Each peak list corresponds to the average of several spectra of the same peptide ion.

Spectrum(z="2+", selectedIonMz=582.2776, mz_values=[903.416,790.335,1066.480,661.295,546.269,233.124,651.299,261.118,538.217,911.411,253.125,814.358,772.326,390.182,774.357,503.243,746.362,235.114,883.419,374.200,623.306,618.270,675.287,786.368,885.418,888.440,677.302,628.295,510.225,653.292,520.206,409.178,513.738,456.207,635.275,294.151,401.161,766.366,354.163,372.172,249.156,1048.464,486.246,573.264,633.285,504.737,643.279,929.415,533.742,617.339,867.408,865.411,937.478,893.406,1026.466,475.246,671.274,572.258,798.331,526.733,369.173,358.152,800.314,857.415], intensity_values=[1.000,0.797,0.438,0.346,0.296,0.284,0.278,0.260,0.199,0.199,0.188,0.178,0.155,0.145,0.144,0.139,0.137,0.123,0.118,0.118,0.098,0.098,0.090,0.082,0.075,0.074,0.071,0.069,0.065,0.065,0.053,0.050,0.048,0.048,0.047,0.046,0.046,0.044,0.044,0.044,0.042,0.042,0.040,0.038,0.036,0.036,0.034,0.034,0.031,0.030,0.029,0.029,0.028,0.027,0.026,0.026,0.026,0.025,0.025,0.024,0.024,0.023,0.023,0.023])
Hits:
#1 PYIEDGVHPH: 99%
Molecular formula: C53H74N14O16
Matched intensity: 74%
Order not shown by the fragments: none
Peak assignments: 233.124 (a2) | 235.114 (y2-H2O) | 253.125 (y2) | 261.118 (b2) | 294.151 (int(GVH)) | 358.152 (int(IED)) | 372.172 (y3-H2O) | 374.200 (b3) | 390.182 (y3) | 401.161 (int(EDGV)) | 409.178 (int(DGVH)) | 456.207 (b8++) | 475.246 (a4) | 503.243 (b4) | 504.737 (b9++) | 533.742 (y9++) | 546.269 (y5) | 573.264 (precursor-H2O++) | 618.270 (b5) | 643.279 (y6-H2O) | 661.295 (y6) | 675.287 (b6) | 746.362 (a7) | 772.326 (y7-H2O) | 774.357 (b7) | 790.335 (y7) | 883.419 (a8) | 893.406 (b8-H2O) | 903.416 (y8) | 911.411 (b8) | 1048.464 (y9-H2O) | 1066.480 (y9)

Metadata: In terms of species, the sample is from Zea mays. The fragments were produced by CID.